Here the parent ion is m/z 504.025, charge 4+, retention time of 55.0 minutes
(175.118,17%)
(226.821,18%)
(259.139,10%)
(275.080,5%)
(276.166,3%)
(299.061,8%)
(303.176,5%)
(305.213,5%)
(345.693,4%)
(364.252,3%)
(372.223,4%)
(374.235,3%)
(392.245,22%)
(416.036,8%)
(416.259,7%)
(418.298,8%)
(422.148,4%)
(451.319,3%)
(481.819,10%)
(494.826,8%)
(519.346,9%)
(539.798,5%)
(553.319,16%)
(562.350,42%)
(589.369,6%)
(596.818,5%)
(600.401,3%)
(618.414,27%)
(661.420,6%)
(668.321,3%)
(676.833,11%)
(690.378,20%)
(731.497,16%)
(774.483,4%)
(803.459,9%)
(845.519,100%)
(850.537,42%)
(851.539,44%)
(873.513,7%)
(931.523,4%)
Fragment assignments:
562.350	b3
392.245	b1
690.378	y5
175.118	y1
553.319	y4
676.833	y10++
803.459	y6
416.259	y3
661.420	b4
539.798	y8++
305.213	intact tag
303.176	y2
596.818	y9++
422.148	internal-C[Carbamidomethyl]NF
931.523	y7
345.693	y5++
668.321	y10-NH3++
364.252	a1
Peptide: [TMTpro]-SIGVC[Carbamidomethyl]NFQIHHLQR, 99%
Neutral mass: 2012.071 Da
Residues the ladder does not order: I2-G3

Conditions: Digestion: trypsin. Tandem mass spectra were obtained on Orbitrap Fusion Lumos.